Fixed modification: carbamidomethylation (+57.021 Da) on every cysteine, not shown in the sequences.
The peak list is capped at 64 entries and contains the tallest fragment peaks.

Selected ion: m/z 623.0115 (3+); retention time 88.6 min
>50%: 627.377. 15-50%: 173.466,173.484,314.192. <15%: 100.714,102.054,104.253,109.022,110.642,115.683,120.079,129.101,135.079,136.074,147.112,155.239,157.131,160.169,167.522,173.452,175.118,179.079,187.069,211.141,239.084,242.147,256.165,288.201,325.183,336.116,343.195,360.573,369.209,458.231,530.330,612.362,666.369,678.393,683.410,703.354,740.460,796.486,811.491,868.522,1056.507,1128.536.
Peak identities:
- y1, 175.118
- y2, 288.201
- y4, 530.330
- y5, 627.377
- y5++, 314.192
- y6, 740.460
- y7, 811.491
- y8, 868.522
- b2, 242.147
- b3, 343.195
- b10, 1056.507
- b3-H2O, 325.183
- b6-H2O, 666.369
- int GE, 187.069
- int IP, 211.141
- immonium E, 102.054
Ranking:
1. IQTLDLGEEGAIPLEIR (confidence 0.99)
Calculated monoisotopic mass: 1866.0098 Da; Precursor error: +1.5 ppm; Matched intensity: 55%; Bonds covered: 9 of 16; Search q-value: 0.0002; Taxon: Labeo rohita; Observed mass: 1866.013 Da

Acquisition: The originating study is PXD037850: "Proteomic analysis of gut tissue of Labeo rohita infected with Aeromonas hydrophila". Sample organism: Labeo rohita. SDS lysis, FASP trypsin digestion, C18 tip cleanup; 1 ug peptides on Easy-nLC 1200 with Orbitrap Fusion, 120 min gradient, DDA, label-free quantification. Conditions of this sample: material: intestine tissue; treatment: vehicle (PBS injection); time: 48 hours post infection. Protease for the digest: trypsin. Acquisition details: instrument Orbitrap Fusion, fragmentation HCD.